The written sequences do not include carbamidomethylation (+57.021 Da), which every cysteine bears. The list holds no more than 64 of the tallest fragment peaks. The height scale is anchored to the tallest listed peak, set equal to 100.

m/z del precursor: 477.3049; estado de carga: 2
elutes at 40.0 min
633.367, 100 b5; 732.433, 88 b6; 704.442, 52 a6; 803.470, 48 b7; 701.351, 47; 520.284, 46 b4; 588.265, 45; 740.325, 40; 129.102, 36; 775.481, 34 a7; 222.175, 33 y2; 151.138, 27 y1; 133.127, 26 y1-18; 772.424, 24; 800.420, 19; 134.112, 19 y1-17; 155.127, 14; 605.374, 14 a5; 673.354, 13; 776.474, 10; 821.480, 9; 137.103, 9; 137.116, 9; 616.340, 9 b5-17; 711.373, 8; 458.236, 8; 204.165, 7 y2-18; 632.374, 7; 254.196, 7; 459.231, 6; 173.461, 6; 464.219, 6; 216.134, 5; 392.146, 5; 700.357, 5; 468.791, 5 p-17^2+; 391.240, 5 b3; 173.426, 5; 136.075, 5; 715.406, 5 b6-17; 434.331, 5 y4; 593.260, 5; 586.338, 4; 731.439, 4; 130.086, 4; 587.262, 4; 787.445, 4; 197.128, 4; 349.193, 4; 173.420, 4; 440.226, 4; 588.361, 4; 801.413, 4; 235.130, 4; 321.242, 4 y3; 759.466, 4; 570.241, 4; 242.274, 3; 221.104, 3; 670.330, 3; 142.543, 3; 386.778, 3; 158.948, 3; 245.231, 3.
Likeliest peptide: R[Label:13C(6)]VEELVAK[Label:2H(4)]
Posterior probability: 99%
Modifications: a heavy SILAC label on R1 and a SILAC label on K8
Chemical formula: C35[13C]6H70[2H]4N12O13
Calculated mass: 952.5951 Da
Precursor error: +0.2 ppm
Taxon: Homo sapiens
Order taken from the database: R1-E3

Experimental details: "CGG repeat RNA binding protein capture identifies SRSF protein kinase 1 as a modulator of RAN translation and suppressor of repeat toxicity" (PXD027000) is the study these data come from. The material is from Homo sapiens. Triplex SILAC HEK293T, PP7-tagged RNA baits captured with PCP-3xFLAG on M2 FLAG beads; on-bead DTT reduction and trypsin digestion; 50 cm PepMap C18 nano-LC, 180 min gradient; Orbitrap Fusion. Recorded for this sample: strain: HEK293T; material: cells; extract: FLAG pull-down of PP7-tagged RNA. The protease here was trypsin. These are HCD spectra acquired on Orbitrap Fusion.